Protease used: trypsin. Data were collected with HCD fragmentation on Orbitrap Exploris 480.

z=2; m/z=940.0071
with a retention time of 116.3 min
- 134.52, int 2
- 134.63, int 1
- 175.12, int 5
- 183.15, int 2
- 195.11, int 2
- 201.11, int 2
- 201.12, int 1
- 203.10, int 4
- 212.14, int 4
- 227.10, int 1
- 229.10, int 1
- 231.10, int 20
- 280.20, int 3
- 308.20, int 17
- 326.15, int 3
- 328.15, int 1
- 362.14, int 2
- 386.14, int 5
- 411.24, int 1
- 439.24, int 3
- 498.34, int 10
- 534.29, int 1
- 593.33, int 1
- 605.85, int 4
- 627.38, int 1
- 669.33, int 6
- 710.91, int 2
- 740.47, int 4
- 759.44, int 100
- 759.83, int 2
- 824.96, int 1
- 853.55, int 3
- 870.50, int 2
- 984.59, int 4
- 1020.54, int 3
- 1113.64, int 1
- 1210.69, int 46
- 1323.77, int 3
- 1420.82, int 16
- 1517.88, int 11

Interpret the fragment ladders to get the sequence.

With m/z 940.0071 and charge 2+, the precursor has a neutral mass of 1878.000 Da.

y ladder, read from the C-terminal end, beginning with water plus a proton (19.018):
y1 175.12: +156.10 = R
y? 498.34: +323.22 = an open gap
y? 627.38: +129.04 = E
y? 740.47: +113.09 = L/I
y? 853.55: +113.08 = L/I
y? 984.59: +131.04 = M
y? 1113.64: +129.05 = E
y? 1210.69: +97.05 = P
y? 1323.77: +113.08 = L/I
y? 1420.82: +97.05 = P
y? 1517.88: +97.06 = P
MH+ exceeds the last y ion by 361.13, corresponding to an open gap

For the b series, read from the N-terminus and start from a proton (1.007):
b2 231.10: +230.09 = a gap that fits E + T, or M + V (order open)
b3 362.14: +131.04 = M
b? 669.33: +307.19 = an open gap

That gives [230.09]MPPLPEMLLE[323.22]R; these steps do not settle the rest. Mass does not tell L from I, so L stands for either.

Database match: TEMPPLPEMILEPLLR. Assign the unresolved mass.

TE weighs 230.090, for the gap of 230.09.
PLL weighs 323.221, for the gap of 323.22.
Total: 1877.999 Da calculated, 1878.000 Da from the precursor.

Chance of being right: 0.99
Assignments: y1 = 175.12, y4 = 498.34, y5 = 627.38, y6 = 740.47, y7 = 853.55, y8 = 984.59, y9 = 1113.64, y10 = 1210.69, y10++ = 605.85, y11 = 1323.77, y12 = 1420.82, y12++ = 710.91, y13 = 1517.88, y13++ = 759.44, y14++ = 824.96, b2 = 231.10, b3 = 362.14, b6 = 669.33, a2 = 203.10, PP internal = 195.11, MP-CO internal = 201.11, PE internal = 227.10, MP internal = 229.10, PPL internal = 308.20, MPP internal = 326.15, MPPL internal = 439.24, PPLPE internal = 534.29